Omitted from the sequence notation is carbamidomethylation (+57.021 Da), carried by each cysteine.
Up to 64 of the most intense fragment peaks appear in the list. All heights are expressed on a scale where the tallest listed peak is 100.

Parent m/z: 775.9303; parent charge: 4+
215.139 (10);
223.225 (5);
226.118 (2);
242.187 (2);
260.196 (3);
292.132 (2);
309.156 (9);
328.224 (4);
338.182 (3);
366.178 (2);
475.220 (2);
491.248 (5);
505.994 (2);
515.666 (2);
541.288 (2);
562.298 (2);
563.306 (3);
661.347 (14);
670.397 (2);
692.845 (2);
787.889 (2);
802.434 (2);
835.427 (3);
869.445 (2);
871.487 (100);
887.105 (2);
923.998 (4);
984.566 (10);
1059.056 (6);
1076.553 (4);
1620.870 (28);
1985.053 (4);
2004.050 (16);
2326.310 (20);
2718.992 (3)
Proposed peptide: RILEIEKAGHSGTLDPGATGLLPIGLGEGTK
Certainty: 60%
Alternatives: another sequence or form [40%]
Peak assignments:
215.139 (10) "internal TL";
223.225 (5) "?";
226.118 (2) "internal PGA";
242.187 (2) "?";
260.196 (3) "?";
292.132 (2) "?";
309.156 (9) "?";
328.224 (4) "?";
338.182 (3) "?";
366.178 (2) "?";
475.220 (2) "?";
491.248 (5) "y_5";
505.994 (2) "?";
515.666 (2) "?";
541.288 (2) "?";
562.298 (2) "?";
563.306 (3) "?";
661.347 (14) "y_7";
670.397 (2) "?";
692.845 (2) "?";
787.889 (2) "?";
802.434 (2) "b_15-NH3^2+";
835.427 (3) "?";
869.445 (2) "?";
871.487 (100) "y_9";
887.105 (2) "?";
923.998 (4) "?";
984.566 (10) "y_10";
1059.056 (6) "b_21^2+";
1076.553 (4) "?";
1620.870 (28) "b_15";
1985.053 (4) "?";
2004.050 (16) "b_20";
2326.310 (20) "?";
2718.992 (3) "?"

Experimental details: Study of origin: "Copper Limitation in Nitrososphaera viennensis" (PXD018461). Source species: Nitrososphaera viennensis EN76. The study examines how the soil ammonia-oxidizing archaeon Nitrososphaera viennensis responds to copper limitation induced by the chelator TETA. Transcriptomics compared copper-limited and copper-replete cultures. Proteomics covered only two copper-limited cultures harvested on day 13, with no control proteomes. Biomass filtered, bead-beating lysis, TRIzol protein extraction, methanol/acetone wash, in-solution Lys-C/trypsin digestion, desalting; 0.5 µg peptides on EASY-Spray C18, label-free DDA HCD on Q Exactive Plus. Recorded for this sample: strain: EN76; material: cells; treatment: copper limitation (TETA chelator); time: 13 days; extract: TRIzol protein extract. Cleavage enzyme: trypsin. Mass spectrometer: Q Exactive Plus. Processing: isotope clusters collapsed and converted to charge 1; other peaks left as measured.